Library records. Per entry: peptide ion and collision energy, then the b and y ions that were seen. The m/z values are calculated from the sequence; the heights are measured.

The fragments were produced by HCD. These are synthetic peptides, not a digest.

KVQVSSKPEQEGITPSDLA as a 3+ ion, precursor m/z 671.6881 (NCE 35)
203.139	56 "y2"
228.171	20 "b2"
356.229	31 "b3"
455.298	50 "b4"
502.251	42 "y5"
542.330	12 "b5"
556.309	9 "b10++"
603.298	11 "y6"
620.830	17 "b11++"
629.362	19 "b6"
649.341	46 "b12++"
705.883	66 "b13++"
756.407	100 "b14++"
757.457	44 "b7"
905.963	48 "b17++"
1410.759	11 "b13"

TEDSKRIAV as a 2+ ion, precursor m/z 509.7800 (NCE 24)
118.086	3 "y1"
189.123	8 "y2"
231.098	63 "b2"
302.207	2 "y3"
337.221	14 "y6++"
346.124	31 "b3"
359.180	2 "b6++"
394.735	92 "y7++"
415.722	17 "b7++"
433.157	6 "b4"
451.241	95 "b8++"
458.309	19 "y4"
459.256	36 "y8++"
561.251	3 "b5"
586.404	11 "y5"
673.436	42 "y6"
717.353	6 "b6"
788.462	100 "y7"
830.437	7 "b7"
901.474	3 "b8"
917.505	3 "y8"

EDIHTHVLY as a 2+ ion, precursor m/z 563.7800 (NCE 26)
182.081	29 "y1"
245.077	10 "b2"
295.165	60 "y2"
358.161	9 "b3"
367.167	18 "b6++"
385.203	5 "y6++"
394.234	2 "y3"
416.701	100 "b7++"
441.745	21 "y7++"
473.243	98 "b8++"
495.220	6 "b4"
499.259	4 "y8++"
531.293	3 "y4"
596.267	4 "b5"
632.340	6 "y5"
733.326	24 "b6"
769.399	7 "y6"
832.395	40 "b7"
882.483	2 "y7"
945.479	9 "b8"
997.510	1 "y8"

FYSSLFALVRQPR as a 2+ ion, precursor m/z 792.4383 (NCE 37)
175.119	47 "y1"
272.172	48 "y2"
311.139	100 "b2"
384.746	6 "y6++"
398.171	29 "b3"
400.230	35 "y3"
420.264	8 "y7++"
485.203	9 "b4"
493.798	15 "y8++"
550.340	16 "y9++"
556.331	10 "y4"
593.856	16 "y10++"
637.372	23 "y11++"
655.400	10 "y5"
718.904	31 "y12++"
768.484	7 "y6"
839.521	20 "y7"
986.589	23 "y8"
1184.646	12 "b10"
1186.705	14 "y10"
1273.738	20 "y11"
1312.705	6 "b11"

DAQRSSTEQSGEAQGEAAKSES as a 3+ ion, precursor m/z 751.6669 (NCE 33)
106.050	20 "y1"
187.071	48 "b2"
235.092	3 "y2"
315.130	13 "b3"
322.124	10 "y3"
438.196	12 "b8++"
450.219	63 "y4"
453.712	3 "y9++"
471.231	24 "b4"
489.230	6 "y10++"
502.226	16 "b9++"
521.257	39 "y5"
545.742	24 "b10++"
558.263	15 "b5"
574.252	16 "b11++"
592.294	45 "y6"
638.774	20 "b12++"
645.295	34 "b6"
674.292	16 "b13++"
689.808	3 "y14++"
721.336	18 "y7"
738.321	5 "b14++"
746.343	42 "b7"
766.832	14 "b15++"
778.358	100 "y8"
831.354	9 "b16++"
875.385	92 "b8"
906.416	21 "y9"
977.453	32 "y10"
1003.444	66 "b9"
1009.954	9 "b20++"
1074.475	10 "b21++"
1090.476	32 "b10"
1106.496	5 "y11"
1147.497	22 "b11"
1163.517	9 "y12"
1250.550	6 "y13"
1276.540	26 "b12"
1347.577	16 "b13"

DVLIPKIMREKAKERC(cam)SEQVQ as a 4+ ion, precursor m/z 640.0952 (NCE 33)
147.076	100 "y1"
215.103	62 "b2"
246.145	14 "y2"
328.187	61 "b3"
374.203	1 "y3"
441.271	4 "b4"
549.946	1 "y13+++"
656.701	1 "b16+++"
706.370	7 "y17+++"
728.726	3 "b18+++"
744.065	1 "y18+++"
771.412	18 "b19+++"
781.759	1 "y19+++"
804.435	4 "b20+++"
824.415	2 "y13++"
946.477	1 "y15++"
1010.525	1 "y16++"
1059.051	5 "y17++"
1092.585	1 "b18++"
1156.614	4 "b19++"

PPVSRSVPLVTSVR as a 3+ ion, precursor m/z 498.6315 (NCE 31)
175.119	4 "y1"
195.113	1 "b2"
231.637	1 "y4++"
269.161	1 "b5++"
274.187	1 "y2"
281.171	1 "y5++"
294.181	1 "b3"
312.677	2 "b6++"
361.219	3 "y3"
362.211	9 "b7++"
386.240	5 "y7++"
410.737	3 "b8++"
462.267	12 "y4"
467.279	4 "b9++"
516.814	2 "b10++"
561.336	10 "y5"
600.857	4 "y11++"
610.854	1 "b12++"
624.346	2 "b6"
650.391	11 "y12++"
660.388	1 "b13++"
674.420	3 "y6"
698.917	100 "y13++"
723.415	3 "b7"
771.472	5 "y7"
870.541	1 "y8"
933.552	1 "b9"
957.573	1 "y9"
1032.620	1 "b10"

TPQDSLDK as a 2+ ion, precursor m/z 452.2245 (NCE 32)
147.113	27 "y1"
199.108	17 "b2"
262.140	11 "y2"
401.701	100 "y7++"
462.256	7 "y4"
577.283	20 "y5"
705.341	26 "y6"
802.394	13 "y7"

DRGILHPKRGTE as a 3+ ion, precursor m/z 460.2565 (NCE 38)
148.060	12 "y1"
249.108	1 "y2"
272.135	3 "b2"
329.157	4 "b3"
344.193	47 "y6++"
346.696	5 "b6++"
412.722	4 "y7++"
442.241	30 "b4"
462.231	9 "y4"
554.317	4 "y10++"
555.325	89 "b5"
590.326	26 "y5"
687.378	100 "y6"
692.384	17 "b6"
824.437	3 "y7"

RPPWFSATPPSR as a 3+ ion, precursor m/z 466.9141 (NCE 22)
175.119	1 "y1"
228.632	33 "y4++"
254.161	4 "b2"
269.150	1 "b4++"
279.156	10 "y5++"
342.684	3 "b5++"
358.190	1 "y7++"
359.204	14 "y3"
386.200	13 "b6++"
421.719	10 "b7++"
456.257	100 "y4"
472.243	44 "b8++"
537.293	16 "b4"
557.304	28 "y5"
628.341	11 "y6"
684.362	16 "b5"
715.373	15 "y7"
771.394	9 "b6"
842.431	22 "b7"
862.442	2 "y8"
943.478	12 "b8"

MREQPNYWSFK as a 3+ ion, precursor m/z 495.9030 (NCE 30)
147.113	32 "y1"
273.129	5 "b4++"
288.149	7 "b2"
294.181	19 "y2"
321.655	2 "b5++"
365.682	2 "y5++"
378.677	6 "b6++"
381.213	52 "y3"
417.191	13 "b3"
460.208	5 "b7++"
471.229	13 "y7++"
545.250	100 "b4"
567.293	38 "y4"
677.831	4 "y10++"
730.356	33 "y5"
756.346	22 "b6"
844.399	11 "y6"
919.409	4 "b7"
941.452	2 "y7"

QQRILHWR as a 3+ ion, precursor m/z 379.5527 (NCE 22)
175.119	14 "y1"
207.116	2 "b3++"
249.632	38 "y3++"
257.124	1 "b2"
263.658	9 "b4++"
306.174	7 "y4++"
320.200	7 "b5++"
361.198	75 "y2"
362.716	2 "y5++"
388.730	12 "b6++"
413.226	7 "b3"
440.767	30 "y6++"
481.770	2 "b7++"
498.257	100 "y3"
504.796	48 "y7++"
526.310	16 "b4"
611.341	15 "y4"
639.394	20 "b5"

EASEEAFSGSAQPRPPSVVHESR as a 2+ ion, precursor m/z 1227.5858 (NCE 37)
175.119	49 "y1"
201.087	9 "b2"
262.151	100 "y2"
288.119	11 "b3"
391.194	10 "y3"
417.162	12 "b4"
528.253	18 "y4"
546.204	9 "b5"
617.241	13 "b6"
627.321	10 "y5"
630.844	15 "y11++"
694.873	8 "y12++"
730.392	10 "y13++"
802.419	13 "y15++"
845.935	12 "y16++"
910.474	9 "y8"
954.987	32 "y18++"
1007.527	73 "y9"
1019.509	9 "y19++"
1127.546	9 "y21++"
1163.065	14 "y22++"
1447.645	18 "b14"